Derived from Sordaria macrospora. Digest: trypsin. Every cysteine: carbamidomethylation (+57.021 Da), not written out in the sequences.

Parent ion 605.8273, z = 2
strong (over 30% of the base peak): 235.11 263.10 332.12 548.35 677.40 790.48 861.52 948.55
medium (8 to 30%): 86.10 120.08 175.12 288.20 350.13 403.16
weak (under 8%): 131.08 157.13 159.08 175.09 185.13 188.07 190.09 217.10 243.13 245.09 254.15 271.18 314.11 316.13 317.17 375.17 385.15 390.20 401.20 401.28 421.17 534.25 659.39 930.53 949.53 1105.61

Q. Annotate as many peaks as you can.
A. 175.12 is y_1, 288.20 is y_2, 401.28 is y_3, 548.35 is y_4, 677.40 is y_5, 790.48 is y_6, 861.52 is y_7, 948.55 is y_8, 263.10 is b_2, 350.13 is b_3, 421.17 is b_4, 534.25 is b_5, 271.18 is y_2-NH3, 659.39 is y_5-H2O, 930.53 is y_8-H2O, 245.09 is b_2-H2O, 332.12 is b_3-H2O, 403.16 is b_4-H2O, 235.11 is a_2, 131.08 is SA-CO internal, 157.13 is AI-CO internal, 159.08 is SA internal, 185.13 is AI internal, 243.13 is IE internal, 390.20 is IEF internal, 401.20 is SAIE internal, 86.10 is immonium L/I, 120.08 is immonium F

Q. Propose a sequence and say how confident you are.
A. DFSAIEFLLR
Est. probability: 99%

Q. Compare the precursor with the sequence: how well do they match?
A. The calculated m/z comes out at 605.8270, for an error of +0.6 ppm.

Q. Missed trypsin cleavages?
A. No site was missed.

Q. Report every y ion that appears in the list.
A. y1, y2, y3, y4, y5, y6, y7 and y8.